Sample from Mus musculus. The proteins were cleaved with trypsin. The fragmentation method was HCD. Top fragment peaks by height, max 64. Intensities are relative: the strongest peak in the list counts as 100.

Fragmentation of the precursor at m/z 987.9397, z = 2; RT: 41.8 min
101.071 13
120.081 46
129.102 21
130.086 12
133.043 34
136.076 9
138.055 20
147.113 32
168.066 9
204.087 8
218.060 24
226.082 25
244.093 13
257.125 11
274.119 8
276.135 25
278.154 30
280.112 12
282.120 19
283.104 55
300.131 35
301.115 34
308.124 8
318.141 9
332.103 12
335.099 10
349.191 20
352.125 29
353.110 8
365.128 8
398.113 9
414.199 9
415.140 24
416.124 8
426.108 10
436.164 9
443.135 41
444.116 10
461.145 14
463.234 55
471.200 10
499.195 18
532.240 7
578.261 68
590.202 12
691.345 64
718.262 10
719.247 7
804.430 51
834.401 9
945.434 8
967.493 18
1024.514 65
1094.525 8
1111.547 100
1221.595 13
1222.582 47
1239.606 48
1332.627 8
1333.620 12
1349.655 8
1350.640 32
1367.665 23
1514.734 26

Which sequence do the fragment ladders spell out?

Precursor: m/z 987.9397; charge: 2+; neutral mass: 1973.865 Da.

y series, read from the C-terminus, beginning at water plus a proton (19.018):
y1 147.113: +128.095 = K
y2 278.154: +131.041 = M
y3 349.191: +71.037 = A
y4 463.234: +114.043 = N
y5 578.261: +115.027 = a gap consistent with D
y6 691.345: +113.084 = L/I
y7 804.430: +113.085 = L/I
y8 967.493: +163.063 = Y
y9 1024.514: +57.021 = G
y10 1111.547: +87.033 = S
y11 1239.606: +128.059 = Q
y12 1367.665: +128.059 = Q
y13 1514.734: +147.069 = F
The gap from the last y ion to the whole peptide (MH+) is 460.14, which corresponds to a gap of unknown composition

Reading the b ions from the N-terminus, with a proton (1.007) as the start:
b2 244.093: +243.086 = tentatively D + Q, or E + N, or G + W, order unknown
b3 301.115: +57.022 = G
b4 461.145: +160.030 = C(+57.02)

Partial sequence: <gap 243.086>GC[Carbamidomethyl]FQQSGYLL<gap 115.027>NAMK. Read L as L or I.

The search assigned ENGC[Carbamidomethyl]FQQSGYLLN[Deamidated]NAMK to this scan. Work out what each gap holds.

The gap of 243.086 is EN, calculated 243.086.
The gap of 115.027 is N[Deamidated], calculated 115.027.
Calculated mass 1973.861 Da; observed 1973.865 Da.

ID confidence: 0.95
Peak labels:
imm Q: 101.071
imm F: 120.081
y1-H2O: 129.102
y1-NH3: 130.086
imm C(cam): 133.043
imm Y: 136.076
y1: 147.113
int. GC[Carbamidomethyl]: 218.060
b2-H2O: 226.082
b2: 244.093
int. QQ: 257.125
int. FQ: 276.135
y2: 278.154
b3-H2O: 283.104
b3: 301.115
int. SGY: 308.124
int. NGC[Carbamidomethyl]: 332.103
y3: 349.191
int. GC[Carbamidomethyl]F: 365.128
int. LN[Deamidated]NA: 414.199
int. C[Carbamidomethyl]FQ: 436.164
b4-H2O: 443.135
b4-NH3: 444.116
b4: 461.145
y4: 463.234
y5: 578.261
b5-H2O: 590.202
y6: 691.345
b6-H2O: 718.262
b6-NH3: 719.247
y7: 804.430
y8: 967.493
y9: 1024.514
y10-NH3: 1094.525
y10: 1111.547
y11-H2O: 1221.595
y11-NH3: 1222.582
y11: 1239.606
y12-H2O: 1349.655
y12-NH3: 1350.640
y12: 1367.665
y13: 1514.734